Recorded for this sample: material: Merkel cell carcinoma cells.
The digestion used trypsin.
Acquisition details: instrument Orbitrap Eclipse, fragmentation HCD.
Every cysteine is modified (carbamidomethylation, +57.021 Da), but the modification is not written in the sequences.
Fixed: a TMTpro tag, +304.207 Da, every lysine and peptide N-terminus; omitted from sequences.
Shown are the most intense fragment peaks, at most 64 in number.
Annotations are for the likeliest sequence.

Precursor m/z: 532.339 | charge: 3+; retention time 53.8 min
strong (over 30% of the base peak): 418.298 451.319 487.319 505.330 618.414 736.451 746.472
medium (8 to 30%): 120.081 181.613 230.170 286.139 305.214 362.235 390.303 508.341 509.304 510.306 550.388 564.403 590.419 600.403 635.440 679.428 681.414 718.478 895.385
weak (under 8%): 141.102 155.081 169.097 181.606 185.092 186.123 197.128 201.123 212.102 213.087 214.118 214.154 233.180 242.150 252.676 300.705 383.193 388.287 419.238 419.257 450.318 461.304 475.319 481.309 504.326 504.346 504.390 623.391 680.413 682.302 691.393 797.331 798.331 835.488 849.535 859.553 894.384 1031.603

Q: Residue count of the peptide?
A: Length: 9 residues.

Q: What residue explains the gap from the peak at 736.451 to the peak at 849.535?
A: The gap equals 113.084 and corresponds to leucine or isoleucine (L/I), which has a residue mass of 113.084.

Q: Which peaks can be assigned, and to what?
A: 451.32 y1, 564.40 y2, 679.43 y3, 736.45 y4, 849.54 y5, 418.30 b1, 505.33 b2, 618.41 b3, 746.47 b4, 859.55 b5, 1031.60 b7, 487.32 b2-18, 600.40 b3-18, 390.30 a1, 590.42 a3, 718.48 a4, 201.12 int(SL), 214.15 int(LQ-28), 242.15 int(LQ), 286.14 int(IGD), 305.21 tag ion

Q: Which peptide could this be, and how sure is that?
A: ISLQIGDIK
Chance of being right: 99%
Other contenders: n/a

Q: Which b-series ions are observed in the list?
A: b1, b2, b3, b4, b5 and b7.

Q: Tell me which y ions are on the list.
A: y1, y2, y3, y4 and y5.